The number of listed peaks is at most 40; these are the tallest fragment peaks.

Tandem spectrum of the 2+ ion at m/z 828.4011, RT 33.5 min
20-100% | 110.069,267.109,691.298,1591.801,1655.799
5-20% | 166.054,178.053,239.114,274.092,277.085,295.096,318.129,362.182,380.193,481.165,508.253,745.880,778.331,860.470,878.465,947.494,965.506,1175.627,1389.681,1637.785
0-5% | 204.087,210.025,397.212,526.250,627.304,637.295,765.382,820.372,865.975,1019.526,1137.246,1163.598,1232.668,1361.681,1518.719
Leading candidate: HELQEKLSPLGEEM[+15.9949]
ID confidence: 0.99
Alternative assignments: none found
Mods: oxidation on M14 | Theoretical neutral mass: 1654.7872 Da | Bond coverage: 12 of 13 | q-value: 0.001 | Precursor neutral mass: 1654.788 Da | Residues whose order the peaks leave open: P9-L10
Fragment ions: 1655.799 = prec; 267.109 = b2; 110.069 = H immonium; 691.298 = y6; 965.506 = b8; 277.085 = y2-H2O; 166.054 = y1; 745.880 = b13^2+; 295.096 = y2; 1389.681 = y12; 1175.627 = b10; 362.182 = b3-H2O; 878.465 = b7; 239.114 = a2; 380.193 = b3; 860.470 = b7-H2O; 778.331 = y7; 481.165 = y4; 508.253 = b4; 947.494 = b8-H2O; 637.295 = b5; 526.250 = PLGEE internal; 765.382 = b6; 1518.719 = y13; 1232.668 = b11

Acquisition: The sample material stems from Homo sapiens. Note that the peptides were measured with no protease digestion. The instrument was Q Exactive.